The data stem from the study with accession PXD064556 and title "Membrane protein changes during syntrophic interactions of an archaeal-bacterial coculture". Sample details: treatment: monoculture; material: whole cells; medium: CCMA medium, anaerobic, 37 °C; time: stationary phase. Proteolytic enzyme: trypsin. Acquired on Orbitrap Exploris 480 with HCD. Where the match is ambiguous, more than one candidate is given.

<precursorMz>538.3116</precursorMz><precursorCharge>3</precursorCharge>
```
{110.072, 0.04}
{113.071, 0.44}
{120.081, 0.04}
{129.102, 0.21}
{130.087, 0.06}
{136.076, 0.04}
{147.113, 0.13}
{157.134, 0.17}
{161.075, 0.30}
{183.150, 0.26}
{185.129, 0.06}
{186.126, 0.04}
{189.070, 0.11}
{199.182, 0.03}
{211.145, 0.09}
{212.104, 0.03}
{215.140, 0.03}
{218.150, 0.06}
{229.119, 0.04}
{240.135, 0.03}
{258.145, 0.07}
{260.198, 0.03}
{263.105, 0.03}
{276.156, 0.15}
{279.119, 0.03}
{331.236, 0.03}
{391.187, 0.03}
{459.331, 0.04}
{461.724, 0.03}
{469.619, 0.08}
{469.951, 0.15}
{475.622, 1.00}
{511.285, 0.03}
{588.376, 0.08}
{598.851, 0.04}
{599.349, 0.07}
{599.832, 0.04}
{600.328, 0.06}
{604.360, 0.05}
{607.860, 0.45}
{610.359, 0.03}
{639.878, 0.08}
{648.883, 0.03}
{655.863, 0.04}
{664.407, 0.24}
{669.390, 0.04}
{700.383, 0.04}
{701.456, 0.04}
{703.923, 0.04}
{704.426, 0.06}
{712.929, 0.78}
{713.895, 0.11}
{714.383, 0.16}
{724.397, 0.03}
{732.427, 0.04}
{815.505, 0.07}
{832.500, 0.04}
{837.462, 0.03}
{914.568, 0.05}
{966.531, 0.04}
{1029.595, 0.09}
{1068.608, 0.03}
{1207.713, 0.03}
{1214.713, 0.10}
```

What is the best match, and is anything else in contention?
#1 GMPIGKDVNLEKLAK | 0.99

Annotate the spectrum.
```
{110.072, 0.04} [?]
{113.071, 0.44} [?]
{120.081, 0.04} [?]
{129.102, 0.21} [y1-H2O]
{130.087, 0.06} [y1-NH3]
{136.076, 0.04} [?]
{147.113, 0.13} [y1]
{157.134, 0.17} [internal LA-CO]
{161.075, 0.30} [a2]
{183.150, 0.26} [internal PI-CO]
{185.129, 0.06} [internal LA]
{186.126, 0.04} [internal GK]
{189.070, 0.11} [b2]
{199.182, 0.03} [?]
{211.145, 0.09} [internal PI]
{212.104, 0.03} [?]
{215.140, 0.03} [?]
{218.150, 0.06} [y2]
{229.119, 0.04} [?]
{240.135, 0.03} [internal EK-H2O]
{258.145, 0.07} [internal EK]
{260.198, 0.03} [?]
{263.105, 0.03} [?]
{276.156, 0.15} [?]
{279.119, 0.03} [?]
{331.236, 0.03} [y3]
{391.187, 0.03} [?]
{459.331, 0.04} [y4]
{461.724, 0.03} [?]
{469.619, 0.08} [?]
{469.951, 0.15} [?]
{475.622, 1.00} [y13+++]
{511.285, 0.03} [internal PIGKD]
{588.376, 0.08} [y5]
{598.851, 0.04} [y11-H2O++]
{599.349, 0.07} [y11-NH3++]
{599.832, 0.04} [?]
{600.328, 0.06} [?]
{604.360, 0.05} [?]
{607.860, 0.45} [y11++]
{610.359, 0.03} [internal PIGKDV]
{639.878, 0.08} [?]
{648.883, 0.03} [?]
{655.863, 0.04} [?]
{664.407, 0.24} [y12++]
{669.390, 0.04} [?]
{700.383, 0.04} [?]
{701.456, 0.04} [y6]
{703.923, 0.04} [y13-H2O++]
{704.426, 0.06} [y13-H2O++ M+1]
{712.929, 0.78} [y13++]
{713.895, 0.11} [?]
{714.383, 0.16} [?]
{724.397, 0.03} [?]
{732.427, 0.04} [?]
{815.505, 0.07} [y7]
{832.500, 0.04} [?]
{837.462, 0.03} [?]
{914.568, 0.05} [y8]
{966.531, 0.04} [?]
{1029.595, 0.09} [y9]
{1068.608, 0.03} [?]
{1207.713, 0.03} [?]
{1214.713, 0.10} [y11]
```